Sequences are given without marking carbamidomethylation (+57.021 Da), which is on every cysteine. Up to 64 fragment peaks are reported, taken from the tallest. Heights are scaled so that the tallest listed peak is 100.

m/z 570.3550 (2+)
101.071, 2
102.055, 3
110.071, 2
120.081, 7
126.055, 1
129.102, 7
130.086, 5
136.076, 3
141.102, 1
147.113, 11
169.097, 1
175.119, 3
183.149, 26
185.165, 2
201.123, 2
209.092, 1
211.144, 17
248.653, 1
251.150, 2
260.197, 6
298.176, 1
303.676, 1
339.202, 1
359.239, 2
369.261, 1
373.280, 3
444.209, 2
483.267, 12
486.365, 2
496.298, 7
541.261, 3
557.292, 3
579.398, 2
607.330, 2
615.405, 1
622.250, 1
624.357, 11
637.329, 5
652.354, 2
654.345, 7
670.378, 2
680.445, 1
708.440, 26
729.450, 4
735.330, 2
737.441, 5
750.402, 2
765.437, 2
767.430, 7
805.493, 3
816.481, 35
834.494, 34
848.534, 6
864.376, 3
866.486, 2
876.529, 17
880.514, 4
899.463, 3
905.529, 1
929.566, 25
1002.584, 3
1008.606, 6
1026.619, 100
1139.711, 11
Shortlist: {"IPLSNEIILK": 0.99}
Calculated monoisotopic mass: 1138.6962 Da; Explained intensity: 58%; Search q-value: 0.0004; Measured neutral mass: 1138.695 Da
Fragment annotation:
1026.619 y9
816.481 y7
183.149 a2
929.566 y8
211.144 b2
147.113 y1
767.430 b7
654.345 b6
129.102 y1-H2O
260.197 y2
1008.606 y9-H2O
130.086 y1-NH3
880.514 b8
729.450 y6
541.261 int(PLSNE)
102.055 immonium E
373.280 y3
444.209 int(LSNE)
486.365 y4
201.123 int(LS)
750.402 b7-NH3
298.176 int(PLS)
615.405 y5

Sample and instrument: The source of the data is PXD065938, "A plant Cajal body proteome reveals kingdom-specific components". organism=Nicotiana benthamiana. The sample: material: leaf nuclear fractions and isolated Cajal bodies; extract: fluorescence-activated sorted nuclei and particles, crosslink reversed; method: label-free, Orbitrap Exploris 480, top20 HCD; pooled peak list. Digest: trypsin. Note that fragments of known charge are reported as if singly charged.